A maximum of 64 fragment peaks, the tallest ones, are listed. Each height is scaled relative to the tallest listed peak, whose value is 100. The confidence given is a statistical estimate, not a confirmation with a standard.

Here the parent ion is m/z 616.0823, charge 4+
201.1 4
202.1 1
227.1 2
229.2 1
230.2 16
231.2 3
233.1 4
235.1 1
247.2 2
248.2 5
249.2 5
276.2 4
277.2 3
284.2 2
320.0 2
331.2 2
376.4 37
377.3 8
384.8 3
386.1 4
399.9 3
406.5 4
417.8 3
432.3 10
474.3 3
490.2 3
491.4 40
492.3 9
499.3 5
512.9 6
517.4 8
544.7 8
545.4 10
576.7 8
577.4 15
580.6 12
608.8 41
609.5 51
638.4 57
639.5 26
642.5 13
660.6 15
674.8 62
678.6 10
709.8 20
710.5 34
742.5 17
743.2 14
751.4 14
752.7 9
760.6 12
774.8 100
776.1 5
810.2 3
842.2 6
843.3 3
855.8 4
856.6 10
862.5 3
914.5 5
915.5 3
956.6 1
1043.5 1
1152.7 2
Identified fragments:
376.4  y1
377.3  y1 13C
474.3  y2-NH3
491.4  y2
492.3  y2 13C
580.6  b7(2+)
608.8  b8(2+)
638.4  y3
639.5  y3 13C
674.8  b9(2+)
678.6  y10-H2O(2+)
709.8  b10(2+)
743.2  y11-H2O(2+)
751.4  y4
774.8  b11(2+)
862.5  b4
914.5  y5
915.5  y5 13C
Assignment: (+229.16)-K(+229.16)M(+15.99)GAPEAGMAEYLFDK(+229.16), 99%
Chemical formula: C102[13C]12H180N21[15N]3O31S2
Calculated mass: 2460.3001 Da
Share of listed intensity explained: 58%
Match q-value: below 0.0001
Taxon: Mus musculus
Residues whose order the peaks leave open: K1-A4, P5-A7

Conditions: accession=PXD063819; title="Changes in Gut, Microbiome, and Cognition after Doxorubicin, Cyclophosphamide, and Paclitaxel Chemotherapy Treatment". The specimen is from Mus musculus. The protease here was trypsin. Which instrument? Orbitrap Eclipse. Expect fragment mass errors of up to 0.5 m/z.